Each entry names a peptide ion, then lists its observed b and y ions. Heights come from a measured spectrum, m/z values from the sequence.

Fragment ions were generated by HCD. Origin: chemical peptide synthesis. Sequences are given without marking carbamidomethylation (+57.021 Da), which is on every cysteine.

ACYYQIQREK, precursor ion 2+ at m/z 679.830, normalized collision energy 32
[147.113,7] (y1+),[232.075,100] (b2+),[276.155,4] (y2+),[395.138,39] (b3+),[401.233,4] (y6++),[432.257,20] (y3+),
[482.764,15] (y7++),[558.202,7] (b4+),[560.315,42] (y4+),[564.296,32] (y8++),[644.311,34] (y9++),[673.399,48] (y5+),
[686.260,5] (b5+),[799.344,2] (b6+),[801.458,66] (y6+),[964.521,84] (y7+),[1083.504,4] (b8+),[1127.584,77] (y8+),
[1212.547,5] (b9+)

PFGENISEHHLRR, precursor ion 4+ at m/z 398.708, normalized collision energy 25
[175.119,13] (y1+),[240.146,1] (y5+++),[245.128,6] (b2+),[291.185,2] (y4++),[302.150,3] (b3+),[312.170,4] (y7+++),
[349.865,3] (y8+++),[359.715,14] (y5++),[387.879,1] (y9+++),[424.236,17] (y6++),[431.193,7] (b4+),[444.304,1] (y3+),
[449.901,2] (y11+++),[467.752,100] (y7++),[473.237,3] (b12+++),[498.924,2] (y12+++),[524.294,7] (y8++),[545.235,19] (b5+),
[581.315,5] (y9++),[581.363,1] (y4+),[645.837,2] (y10++),[658.320,2] (b6+),[674.347,7] (y11++)

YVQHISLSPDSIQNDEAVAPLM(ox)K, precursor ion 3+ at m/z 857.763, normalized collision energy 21
[147.113,3] (y1+),[263.139,1] (b2+),[294.148,4] (y2+),[391.198,1] (b3+),[407.232,1] (y3+),[504.285,100] (y4+),
[513.274,1] (b9++),[528.257,1] (b4+),[552.274,2] (y10++),[570.788,2] (b10++),[575.322,60] (y5+),[614.304,11] (b11++),
[616.303,13] (y11++),[641.341,7] (b5+),[670.846,4] (b12++),[672.845,2] (y12++),[674.391,21] (y6+),[716.361,1] (y13++),
[728.373,3] (b6+),[734.875,12] (b13++),[745.428,16] (y7+),[791.897,7] (b14++),[822.401,14] (y15++),[841.457,11] (b7+),
[849.410,13] (b15++),[865.917,7] (y16++),[874.470,10] (y8+),[913.931,12] (b16++),[922.459,1] (y17++),[928.489,22] (b8+),
[949.450,23] (b17++),[965.975,1] (y18++),[989.497,10] (y9+),[998.984,25] (b18++),[1034.503,26] (b19++),[1083.029,1] (b20++),
[1091.046,1] (y20++),[1103.540,20] (y10+),[1139.571,1] (b21++),[1140.568,5] (b10+),[1213.089,1] (b22++),[1227.600,7] (b11+),
[1231.599,12] (y11+),[1340.684,9] (b12+),[1344.683,1] (y12+),[1468.743,3] (b13+),[1546.742,1] (y14+),[1582.786,1] (b14+)